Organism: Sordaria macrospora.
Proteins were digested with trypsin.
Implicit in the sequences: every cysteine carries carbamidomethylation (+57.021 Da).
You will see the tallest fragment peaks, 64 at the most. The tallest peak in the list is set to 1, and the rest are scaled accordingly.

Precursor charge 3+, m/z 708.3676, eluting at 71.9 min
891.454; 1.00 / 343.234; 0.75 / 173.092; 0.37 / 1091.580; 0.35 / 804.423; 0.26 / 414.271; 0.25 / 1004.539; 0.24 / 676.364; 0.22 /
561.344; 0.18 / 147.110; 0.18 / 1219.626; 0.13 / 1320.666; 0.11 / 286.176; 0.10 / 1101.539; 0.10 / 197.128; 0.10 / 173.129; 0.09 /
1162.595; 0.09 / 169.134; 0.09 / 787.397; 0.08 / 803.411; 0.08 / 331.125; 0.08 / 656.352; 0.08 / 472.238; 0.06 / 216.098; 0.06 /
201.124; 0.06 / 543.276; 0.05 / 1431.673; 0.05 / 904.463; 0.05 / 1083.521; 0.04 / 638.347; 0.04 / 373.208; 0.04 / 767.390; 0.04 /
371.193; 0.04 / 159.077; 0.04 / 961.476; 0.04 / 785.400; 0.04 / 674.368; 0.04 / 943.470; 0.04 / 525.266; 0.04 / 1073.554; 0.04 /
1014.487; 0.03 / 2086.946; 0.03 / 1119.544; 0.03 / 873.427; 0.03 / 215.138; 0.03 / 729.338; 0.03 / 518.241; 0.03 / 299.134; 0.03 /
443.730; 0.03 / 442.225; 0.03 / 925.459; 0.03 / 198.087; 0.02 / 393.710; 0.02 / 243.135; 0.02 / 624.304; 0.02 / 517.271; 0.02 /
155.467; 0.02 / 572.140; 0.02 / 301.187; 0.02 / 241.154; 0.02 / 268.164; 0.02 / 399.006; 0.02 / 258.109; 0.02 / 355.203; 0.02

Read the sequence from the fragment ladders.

A precursor at m/z 708.3676 with charge 3+ means a neutral mass of 2122.081 Da.

From a start of water plus a proton (19.018), the y ions read from the C-terminal end:
y1 147.110: +128.092 = K
y3 343.234: +196.124 = maybe P + V; order not shown
y4 414.271: +71.037 = A
y5 561.344: +147.073 = F
y6 676.364: +115.020 = D
y7 804.423: +128.059 = Q
y8 891.454: +87.031 = S
y9 1004.539: +113.085 = L/I
y10 1091.580: +87.041 = S
y(n) 1219.626: +128.046 = maybe Q, or A + G; order not shown
y(n) 1320.666: +101.040 = T
Remainder from the last y ion to MH+: 802.42 = an unread stretch

b series, reading in from the N-terminus, initial value a proton (1.007):
b2 173.092: +172.085 = maybe A + T; order not shown
b3 286.176: +113.084 = L/I
b4 373.208: +87.032 = S
b(n) 674.368: +301.160 = an unread stretch
b(n) 803.411: +129.043 = E
b(n) 904.463: +101.052 = T
b(n) 961.476: +57.013 = G
b(n) 1119.544: +158.068 = maybe A + S, or G + T; order not shown

Joining the ladders at b 961.476 and y 1091.580: 71.04 = A

The steps fix <gap 172.085>LS<gap 301.160>ETGASLSQDFA<gap 196.124>K, where a mass stands for residues that they leave open. L = Leu or Ile.

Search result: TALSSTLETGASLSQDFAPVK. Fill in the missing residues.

TA weighs 172.085, for the gap of 172.085.
STL weighs 301.164, for the gap of 301.160.
PV weighs 196.121, for the gap of 196.124.
Whole peptide: calculated 2122.079 Da, measured 2122.081.

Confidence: 99%
Fragment matches: y_1 = 147.11, int(TG) = 159.08, int(PV-CO) = 169.13, b_2 = 173.09, int(LS-CO) = 173.13, int(PV) = 197.13, int(SQ-H2O) = 198.09, int(LS) = 201.12, int(TL) = 215.14, int(SQ) = 216.10, int(LE) = 243.14, b_3-H2O = 268.16, b_3 = 286.18, int(SQD) = 331.13, y_3 = 343.23, b_4 = 373.21, y_7-H2O^2 = 393.71, y_4 = 414.27, b_5-H2O = 442.23, b_6-H2O = 543.28, y_5 = 561.34, b_7-H2O = 656.35, b_7 = 674.37, y_6 = 676.36, b_8-H2O = 785.40, y_7-NH3 = 787.40, b_8 = 803.41, y_7 = 804.42, y_8 = 891.45, b_9 = 904.46, b_10-H2O = 943.47, b_10 = 961.48, y_9 = 1004.54, y_10-H2O = 1073.55, y_10 = 1091.58, b_12-H2O = 1101.54, b_12 = 1119.54, y_11 = 1162.60, y_12 = 1219.63, y_13 = 1320.67